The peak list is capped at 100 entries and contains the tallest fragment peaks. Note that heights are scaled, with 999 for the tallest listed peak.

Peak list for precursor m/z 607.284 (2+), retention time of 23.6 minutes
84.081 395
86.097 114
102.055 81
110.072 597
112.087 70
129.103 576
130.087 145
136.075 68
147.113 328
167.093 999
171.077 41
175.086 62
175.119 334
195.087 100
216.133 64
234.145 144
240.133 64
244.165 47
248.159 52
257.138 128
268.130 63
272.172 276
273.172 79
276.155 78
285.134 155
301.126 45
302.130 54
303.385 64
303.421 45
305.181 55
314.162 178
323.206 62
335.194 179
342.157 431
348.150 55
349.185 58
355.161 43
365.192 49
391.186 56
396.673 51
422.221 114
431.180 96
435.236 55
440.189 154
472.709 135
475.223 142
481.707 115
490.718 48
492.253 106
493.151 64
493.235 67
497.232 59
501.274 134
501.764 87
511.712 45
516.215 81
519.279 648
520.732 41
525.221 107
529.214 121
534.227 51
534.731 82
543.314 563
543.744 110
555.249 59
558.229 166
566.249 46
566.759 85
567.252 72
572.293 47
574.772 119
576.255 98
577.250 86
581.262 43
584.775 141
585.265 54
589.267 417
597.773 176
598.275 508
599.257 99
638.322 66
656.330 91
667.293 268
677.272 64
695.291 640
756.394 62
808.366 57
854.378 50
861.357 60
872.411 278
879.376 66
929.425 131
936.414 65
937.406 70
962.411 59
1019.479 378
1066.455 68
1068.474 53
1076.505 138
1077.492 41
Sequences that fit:
* H[Carbamidomethyl]FSEHPSTSK (medium, 70%)
* [Carbamidomethyl]-HFSEHPSTSK (very low, 20%)
The peaks do not settle the modification site.
Species: Homo sapiens; Observed mass: 1212.553 Da
Labelled peaks for the leading candidate:
84.081  K-NH3 immonium
102.055  E immonium
110.072  H immonium
129.103  y1-H2O
130.087  y1-NH3
147.113  y1
167.093  a1
216.133  y2-H2O
234.145  y2
314.162  a2
335.194  y3
342.157  b2
348.150  b5^2+
396.673  b6^2+
422.221  y4
431.180  b7-H2O^2+
440.189  b7^2+
481.707  b8-H2O^2+
490.718  b8^2+
501.274  y5-H2O
519.279  y5
525.221  b9-H2O^2+
534.227  b9^2+
558.229  b4
598.275  parent-H2O^2+
638.322  y6-H2O
656.330  y6
667.293  a5
677.272  b5-H2O
695.291  b5
861.357  b7-H2O
872.411  y8
879.376  b7
962.411  b8-H2O
1019.479  y9

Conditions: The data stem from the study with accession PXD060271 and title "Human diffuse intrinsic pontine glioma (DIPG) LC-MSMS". The sample comes from Homo sapiens. The enzyme used for digestion was trypsin. Which instrument and fragmentation? Q Exactive HF and HCD.